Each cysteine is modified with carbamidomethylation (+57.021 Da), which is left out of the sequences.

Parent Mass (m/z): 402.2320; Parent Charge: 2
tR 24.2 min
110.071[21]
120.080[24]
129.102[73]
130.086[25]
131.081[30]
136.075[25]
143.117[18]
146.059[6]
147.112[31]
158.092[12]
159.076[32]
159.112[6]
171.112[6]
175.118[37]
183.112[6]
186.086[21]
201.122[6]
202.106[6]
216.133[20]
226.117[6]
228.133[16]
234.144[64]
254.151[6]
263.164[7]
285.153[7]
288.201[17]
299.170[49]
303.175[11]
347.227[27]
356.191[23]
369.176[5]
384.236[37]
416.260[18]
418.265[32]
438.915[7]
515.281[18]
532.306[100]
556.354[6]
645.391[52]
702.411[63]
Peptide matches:
  TGINAISK | almost certain, 99%
Formula: C34H62N10O12
Monoisotopic mass: 802.4549 Da
Bond coverage: 7 of 7
Source protein: Actin-related protein 3 (ACTR3, P61158)
Order taken from the database: none
Assignments:
110.071[21] [?]
120.080[24] [?]
129.102[73] [y1-H2O]
130.086[25] [y1-NH3]
131.081[30] [a2]
136.075[25] [?]
143.117[18] [GI-CO internal]
146.059[6] [?]
147.112[31] [y1]
158.092[12] [NA-CO internal]
159.076[32] [b2]
159.112[6] [?]
171.112[6] [GI internal]
175.118[37] [?]
183.112[6] [?]
186.086[21] [NA internal]
201.122[6] [y4-NH3^2+]
202.106[6] [?]
216.133[20] [y2-H2O]
226.117[6] [?]
228.133[16] [IN internal]
234.144[64] [y2]
254.151[6] [b3-H2O]
263.164[7] [?]
285.153[7] [GIN internal]
288.201[17] [?]
299.170[49] [INA internal]
303.175[11] [?]
347.227[27] [y3]
356.191[23] [GINA internal]
369.176[5] [b4-NH3]
384.236[37] [?]
416.260[18] [?]
418.265[32] [y4]
438.915[7] [?]
515.281[18] [y5-NH3]
532.306[100] [y5]
556.354[6] [?]
645.391[52] [y6]
702.411[63] [y7]

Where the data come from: The material is from Homo sapiens. Which fragmentation method? HCD.